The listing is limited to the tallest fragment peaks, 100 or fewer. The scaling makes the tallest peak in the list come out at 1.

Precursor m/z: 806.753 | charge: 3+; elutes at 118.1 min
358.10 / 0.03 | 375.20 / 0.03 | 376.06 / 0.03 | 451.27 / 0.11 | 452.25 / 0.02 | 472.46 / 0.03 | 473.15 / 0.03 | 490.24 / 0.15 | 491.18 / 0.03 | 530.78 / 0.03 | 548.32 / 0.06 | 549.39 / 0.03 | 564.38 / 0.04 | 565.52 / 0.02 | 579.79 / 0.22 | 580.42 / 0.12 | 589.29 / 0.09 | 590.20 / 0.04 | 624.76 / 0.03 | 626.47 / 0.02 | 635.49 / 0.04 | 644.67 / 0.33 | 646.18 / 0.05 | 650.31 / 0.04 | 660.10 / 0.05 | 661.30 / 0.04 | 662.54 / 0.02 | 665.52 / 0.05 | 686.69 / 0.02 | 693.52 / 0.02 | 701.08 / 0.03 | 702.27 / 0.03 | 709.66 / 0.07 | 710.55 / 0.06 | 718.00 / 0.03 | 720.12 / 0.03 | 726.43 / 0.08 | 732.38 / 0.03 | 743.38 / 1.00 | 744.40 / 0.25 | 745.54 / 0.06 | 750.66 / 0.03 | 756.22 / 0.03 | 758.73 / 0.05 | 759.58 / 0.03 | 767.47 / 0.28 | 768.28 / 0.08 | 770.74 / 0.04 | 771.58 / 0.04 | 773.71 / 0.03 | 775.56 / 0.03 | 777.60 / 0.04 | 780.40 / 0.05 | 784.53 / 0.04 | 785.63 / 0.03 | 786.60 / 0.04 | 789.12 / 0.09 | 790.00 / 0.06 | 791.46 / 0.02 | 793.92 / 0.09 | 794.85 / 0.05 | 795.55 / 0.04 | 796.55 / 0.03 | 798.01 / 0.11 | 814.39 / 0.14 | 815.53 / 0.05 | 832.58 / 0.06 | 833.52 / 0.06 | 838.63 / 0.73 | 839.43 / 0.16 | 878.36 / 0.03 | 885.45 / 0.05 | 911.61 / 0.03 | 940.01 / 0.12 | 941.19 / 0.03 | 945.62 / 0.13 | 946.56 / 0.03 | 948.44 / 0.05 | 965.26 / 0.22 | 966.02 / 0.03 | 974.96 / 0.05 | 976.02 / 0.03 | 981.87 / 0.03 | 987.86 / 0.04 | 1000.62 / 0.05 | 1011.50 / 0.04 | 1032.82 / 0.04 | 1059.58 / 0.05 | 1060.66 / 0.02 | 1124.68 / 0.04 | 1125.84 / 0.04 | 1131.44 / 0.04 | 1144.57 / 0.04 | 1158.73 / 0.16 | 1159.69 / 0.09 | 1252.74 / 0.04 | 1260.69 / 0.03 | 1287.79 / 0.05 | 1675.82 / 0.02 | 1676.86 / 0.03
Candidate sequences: {"[+304.2071]-GQVGGEINVEMDAAPGVDLSR": "confident"}
Intensity explained: 56%
Bonds covered: 9 of 20
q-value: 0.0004
From protein: Keratin, type I cytoskeletal 17 (KRT17, Q04695)
Location: 231-251
Fragment assignments: y_3+ (375.20); y_4+ or b_2+ (490.24); b_9++ (579.79); y_5+ or b_3+ (589.29); b_10++ (644.67); y_7+ (743.38); y_7+ iso1 (744.40); b_12++ (767.47); y_15++ or b_13-H2O++ (793.92); y_8+ (814.39); y_8+ iso1 (815.53); b_14++ (838.63); y_9+ (885.45); b_7+ (945.62); b_7+ iso1 (946.56); b_17++ or y_19++ (965.26); y_10+ (1000.62); b_8+ (1059.58); b_8+ iso1 (1060.66); y_11+ (1131.44); b_9+ (1158.73); b_9+ iso1 (1159.69); y_12+ (1260.69); b_10+ (1287.79); b_14+ (1675.82); b_14+ iso1 (1676.86)

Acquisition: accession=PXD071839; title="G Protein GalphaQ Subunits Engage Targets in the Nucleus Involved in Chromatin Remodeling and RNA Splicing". Sample species: Homo sapiens. Proximity labeling screen to identify signaling partners of the G protein alpha subunit Galphaq in HEK293A cells using TurboID fused to wild-type or constitutively active (Q209L) Galphaq, with a plasma membrane-targeted TurboID-CaaX as a non-specific control, each in triplicate. Biotinylated proteins were captured by streptavidin and quantified by TMT10plex multiplexed LC-MS/MS. Digestion: trypsin. Fragment spectra were generated by CID and measured on Orbitrap Fusion. Fragment m/z values are accurate only to about 0.5.